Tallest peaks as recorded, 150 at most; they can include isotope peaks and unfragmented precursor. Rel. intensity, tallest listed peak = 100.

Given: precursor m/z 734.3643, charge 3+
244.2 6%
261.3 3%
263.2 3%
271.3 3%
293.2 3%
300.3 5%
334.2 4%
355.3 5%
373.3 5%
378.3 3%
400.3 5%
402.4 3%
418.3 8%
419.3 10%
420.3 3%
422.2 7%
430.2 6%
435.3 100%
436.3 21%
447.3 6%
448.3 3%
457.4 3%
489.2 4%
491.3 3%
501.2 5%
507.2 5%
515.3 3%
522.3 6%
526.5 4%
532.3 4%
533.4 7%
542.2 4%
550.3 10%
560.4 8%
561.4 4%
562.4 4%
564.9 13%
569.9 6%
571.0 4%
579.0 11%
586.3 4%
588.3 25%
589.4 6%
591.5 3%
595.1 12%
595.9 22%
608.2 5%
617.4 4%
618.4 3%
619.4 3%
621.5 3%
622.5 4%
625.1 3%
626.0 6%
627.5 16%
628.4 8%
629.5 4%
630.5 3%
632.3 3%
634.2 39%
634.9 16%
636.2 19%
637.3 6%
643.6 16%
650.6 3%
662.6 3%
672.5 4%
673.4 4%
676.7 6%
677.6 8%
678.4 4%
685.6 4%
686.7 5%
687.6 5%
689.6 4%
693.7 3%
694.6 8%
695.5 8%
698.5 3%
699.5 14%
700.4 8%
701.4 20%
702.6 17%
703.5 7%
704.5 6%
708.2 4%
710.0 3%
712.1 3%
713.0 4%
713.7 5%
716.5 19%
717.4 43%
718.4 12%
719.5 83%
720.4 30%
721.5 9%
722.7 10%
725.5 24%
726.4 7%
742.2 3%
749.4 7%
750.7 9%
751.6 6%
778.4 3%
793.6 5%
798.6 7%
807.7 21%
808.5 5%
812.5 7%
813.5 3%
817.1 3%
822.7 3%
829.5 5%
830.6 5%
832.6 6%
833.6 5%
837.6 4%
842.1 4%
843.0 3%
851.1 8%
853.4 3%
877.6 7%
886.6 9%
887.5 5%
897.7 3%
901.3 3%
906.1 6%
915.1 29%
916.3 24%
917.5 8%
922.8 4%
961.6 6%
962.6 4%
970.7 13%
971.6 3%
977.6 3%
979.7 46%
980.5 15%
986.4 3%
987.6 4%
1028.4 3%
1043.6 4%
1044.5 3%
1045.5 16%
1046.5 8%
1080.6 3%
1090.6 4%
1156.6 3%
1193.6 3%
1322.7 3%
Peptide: ILRGQDEC(pam)GIESQISAGEPK
Confidence in the match: 85%
Not ruled out: none of these - 15%
Chemical formula: C91H153N27O34S | Monoisotopic mass: 2200.0794 Da | Error: -3.8 ppm | Backbone bonds with an ion: 12 of 19
Assigned peaks:
m/z 244.2: y2
m/z 373.3: y3
m/z 430.2: y4
m/z 501.2: y5
m/z 550.3: b5-H2O
m/z 579.0: b10++
m/z 588.3: y6
m/z 589.4: y6 isotope
m/z 634.2: b11-H2O++
m/z 643.6: b11++
m/z 695.5: y13++
m/z 701.4: y7
m/z 750.7: b13++ or y14-H2O++
m/z 807.7: b14++
m/z 829.5: y8
m/z 886.6: b16++
m/z 915.1: b17++
m/z 970.7: b18-H2O++
m/z 979.7: b18++
m/z 986.4: b8
m/z 1043.6: b9
m/z 1045.5: y10
m/z 1046.5: y10 isotope
m/z 1156.6: b10

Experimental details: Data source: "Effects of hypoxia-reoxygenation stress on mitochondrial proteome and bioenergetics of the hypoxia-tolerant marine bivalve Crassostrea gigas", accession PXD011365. Sample from Magallana gigas. Sample details: material: gill mitochondria; extract: phosphoprotein-enriched mitochondrial proteins. Proteins were digested with trypsin. Fragmentation = CID. Expect fragment mass errors of up to 0.5 m/z.